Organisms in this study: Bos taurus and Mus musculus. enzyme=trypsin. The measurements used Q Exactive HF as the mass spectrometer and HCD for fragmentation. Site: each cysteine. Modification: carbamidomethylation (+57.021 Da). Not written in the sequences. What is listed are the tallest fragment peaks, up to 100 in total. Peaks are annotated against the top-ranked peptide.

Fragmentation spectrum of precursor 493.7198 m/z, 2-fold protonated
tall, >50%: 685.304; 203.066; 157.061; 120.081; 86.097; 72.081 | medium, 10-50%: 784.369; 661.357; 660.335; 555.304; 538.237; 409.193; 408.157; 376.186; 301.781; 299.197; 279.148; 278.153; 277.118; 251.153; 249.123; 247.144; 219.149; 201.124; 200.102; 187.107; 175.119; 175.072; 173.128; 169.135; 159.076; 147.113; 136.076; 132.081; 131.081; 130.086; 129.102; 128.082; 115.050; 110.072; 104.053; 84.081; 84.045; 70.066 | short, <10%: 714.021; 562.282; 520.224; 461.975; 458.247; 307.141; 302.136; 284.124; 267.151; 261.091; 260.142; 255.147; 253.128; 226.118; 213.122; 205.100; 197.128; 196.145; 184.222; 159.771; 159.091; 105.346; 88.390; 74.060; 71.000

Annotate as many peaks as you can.
y1: 147.113
y2: 278.153
y3: 409.193
y4: 538.237
y5: 685.304
y6: 784.369
b2: 203.066
b3: 302.136
y1-H2O: 129.102
y1-NH3: 130.086
y2-H2O: 260.142
y4-H2O: 520.224
b3-H2O: 284.124
a2: 175.072
int. VFE: 376.186
int. FEM: 408.157
V immonium: 72.081
E-H2O immonium: 84.045
K-NH3 immonium: 84.081
M immonium: 104.053
F immonium: 120.081

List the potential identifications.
{"SDVFEMMK": "99%"}

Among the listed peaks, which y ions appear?
y1, y2, y3, y4, y5 and y6.